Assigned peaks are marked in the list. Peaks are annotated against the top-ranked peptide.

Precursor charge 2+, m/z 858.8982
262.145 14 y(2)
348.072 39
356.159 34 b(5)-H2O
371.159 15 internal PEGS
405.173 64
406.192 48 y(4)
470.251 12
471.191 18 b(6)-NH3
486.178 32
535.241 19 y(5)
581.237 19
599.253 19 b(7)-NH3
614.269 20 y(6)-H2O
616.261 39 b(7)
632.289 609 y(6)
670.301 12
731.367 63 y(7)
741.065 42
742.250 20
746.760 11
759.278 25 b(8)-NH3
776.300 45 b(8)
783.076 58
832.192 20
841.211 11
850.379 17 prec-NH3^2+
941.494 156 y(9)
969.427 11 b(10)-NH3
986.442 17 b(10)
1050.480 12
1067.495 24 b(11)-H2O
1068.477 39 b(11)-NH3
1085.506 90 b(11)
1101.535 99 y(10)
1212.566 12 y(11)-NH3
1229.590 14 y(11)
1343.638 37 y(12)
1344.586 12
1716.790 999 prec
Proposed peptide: GSGTANQC[+57.0215]PIVPEGSDK (almost certain)
PTMs: carbamidomethylation on C8
Formula: C69H113N21O28S
Calculated monoisotopic mass: 1715.7785 Da
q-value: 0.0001
Stretches of unproven order: G1-A5, P9-I10, G14-S15, D16-K17

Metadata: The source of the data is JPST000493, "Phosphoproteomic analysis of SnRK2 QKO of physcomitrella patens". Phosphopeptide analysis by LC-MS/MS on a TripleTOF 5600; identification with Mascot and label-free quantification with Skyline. Sample conditions: organism: Physcomitrella patens. The protease used was trypsin. The data come from TripleTOF 5600.